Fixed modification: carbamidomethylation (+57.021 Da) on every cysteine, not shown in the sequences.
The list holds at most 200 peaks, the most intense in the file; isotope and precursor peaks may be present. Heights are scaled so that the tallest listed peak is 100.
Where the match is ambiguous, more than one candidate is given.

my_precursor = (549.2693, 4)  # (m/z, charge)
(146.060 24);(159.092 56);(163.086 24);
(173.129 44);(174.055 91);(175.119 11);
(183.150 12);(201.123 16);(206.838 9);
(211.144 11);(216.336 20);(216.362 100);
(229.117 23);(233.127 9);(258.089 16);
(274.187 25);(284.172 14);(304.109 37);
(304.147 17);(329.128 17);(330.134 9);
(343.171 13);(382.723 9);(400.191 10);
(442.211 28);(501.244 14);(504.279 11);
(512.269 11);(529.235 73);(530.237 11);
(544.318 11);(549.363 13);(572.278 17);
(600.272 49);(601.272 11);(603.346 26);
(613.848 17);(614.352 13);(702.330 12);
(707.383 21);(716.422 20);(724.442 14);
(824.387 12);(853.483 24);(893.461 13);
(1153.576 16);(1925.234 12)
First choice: RADGEAPCALPYWYFLHK, 99%
Modified residues: only the fixed ones | Formula: C103H144N26O26S | Calculated monoisotopic mass: 2193.0466 Da | Precursor mass error: +0.7 ppm | Matched intensity: 37% | Bonds covered: 9 of 17 | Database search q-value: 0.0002 | Source protein: Elongation factor 1-delta (eef1d, L7R4Y6) | Location: 328-345
Interpreted peaks:
* 529.235 = b(5)
* 159.092 = W immonium
* 600.272 = b(6)
* 442.211 = internal PCAL
* 163.086 = b(3)-H2O 2+
* 707.383 = y(5)
* 572.278 = a(6)
* 329.128 = internal APC
* 1153.576 = y(8)
* 284.172 = y(2)
* 343.171 = b(3)
* 893.461 = y(6)
* 544.318 = y(4)
* 530.237 = b(5) isotope
* 601.272 = b(6) isotope
* 400.191 = b(4)
* 330.134 = internal APC isotope

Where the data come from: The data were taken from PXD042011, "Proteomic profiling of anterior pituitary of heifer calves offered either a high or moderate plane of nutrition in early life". Sampled organism(s): Bos taurus. Experimental condition: material: anterior pituitary; time: 21 weeks of age. Proteins were proteolysed with trypsin. Instrument = Q Exactive HF; fragmentation = HCD.